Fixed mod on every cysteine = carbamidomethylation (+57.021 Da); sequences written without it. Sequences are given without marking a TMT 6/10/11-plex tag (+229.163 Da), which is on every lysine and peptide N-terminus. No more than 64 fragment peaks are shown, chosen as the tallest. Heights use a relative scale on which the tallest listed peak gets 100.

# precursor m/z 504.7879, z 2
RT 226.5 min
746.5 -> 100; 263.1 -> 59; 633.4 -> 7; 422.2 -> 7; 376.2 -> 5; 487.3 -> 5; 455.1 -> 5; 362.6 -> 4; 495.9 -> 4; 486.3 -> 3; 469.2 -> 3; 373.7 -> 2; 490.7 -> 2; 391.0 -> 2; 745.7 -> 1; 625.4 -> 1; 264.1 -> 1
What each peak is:
* 263.1 = y2 +PF
* 376.2 = y3 +L
* 486.3 = b3 +NAA
* 633.4 = b4 +F
* 746.5 = b5 +L
* 469.2 = b3-NH3
* 495.9 = p-H2O^2+
Candidates: {"NAAFLPF": "95%"}
Modified residues: only the fixed ones
Elemental formula: C47[13C]4H74N9[15N]O11
Mass error: -3.0 ppm
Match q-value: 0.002

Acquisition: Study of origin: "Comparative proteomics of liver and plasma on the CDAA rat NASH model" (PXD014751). The specimen is from Rattus norvegicus. Peptides were produced with trypsin as the protease. Instrument: Orbitrap Fusion Lumos, CID. Fragment tolerance: 0.5 m/z.